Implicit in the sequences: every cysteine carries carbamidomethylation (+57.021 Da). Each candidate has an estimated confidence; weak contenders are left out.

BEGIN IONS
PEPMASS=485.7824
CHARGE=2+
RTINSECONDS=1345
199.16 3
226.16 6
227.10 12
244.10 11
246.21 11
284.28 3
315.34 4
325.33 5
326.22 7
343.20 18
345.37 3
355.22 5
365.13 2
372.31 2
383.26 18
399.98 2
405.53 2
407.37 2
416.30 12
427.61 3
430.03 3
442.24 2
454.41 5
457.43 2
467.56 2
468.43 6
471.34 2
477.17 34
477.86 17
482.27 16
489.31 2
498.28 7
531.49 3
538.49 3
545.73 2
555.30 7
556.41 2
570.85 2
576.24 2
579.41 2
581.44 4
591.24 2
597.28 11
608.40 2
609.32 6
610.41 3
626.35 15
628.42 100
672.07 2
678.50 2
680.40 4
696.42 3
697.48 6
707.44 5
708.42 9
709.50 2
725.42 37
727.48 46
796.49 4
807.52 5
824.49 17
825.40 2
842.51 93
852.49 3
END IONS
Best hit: KDVPDAVVK
Conf.: confident, 99%
Next best: none found
Elemental formula: C43H75N11O14
Monoisotopic mass: 969.5495 Da
Matched intensity: 74%
Backbone bonds with an ion: 8 of 8
Neutral mass: 969.550 Da
Residues whose order the peaks leave open: none
Ion assignments: {"628.42": "y6", "842.51": "y8", "727.48": "y7", "725.42": "b7", "477.17": "precursor-H2O++", "343.20": "b3", "824.49": "b8", "626.35": "b6", "227.10": "b2-NH3", "416.30": "y4", "246.21": "y2", "244.10": "b2", "708.42": "b7-NH3", "326.22": "b3-NH3", "555.30": "b5", "609.32": "b6-NH3", "226.16": "b2-H2O", "325.33": "b3-H2O", "807.52": "b8-NH3", "707.44": "b7-H2O", "796.49": "a8", "531.49": "y5", "345.37": "y3", "608.40": "b6-H2O", "556.41": "b5 M+1"}

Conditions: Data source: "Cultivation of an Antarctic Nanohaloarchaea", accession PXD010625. Sample details: run type: fraction series; organism: Candidatus Nanohaloarchaeum antarcticus with Halorubrum lacusprofundi (enrichment co-culture); material: cells (whole cell protein extract); extract: SDS-PAGE gel slice, in-gel trypsin digest; fraction: gel slice 175-315 kDa. Protease used: trypsin. The mass spectrometer was Orbitrap Fusion Lumos. MS2 resolution: low (0.5 m/z tolerance).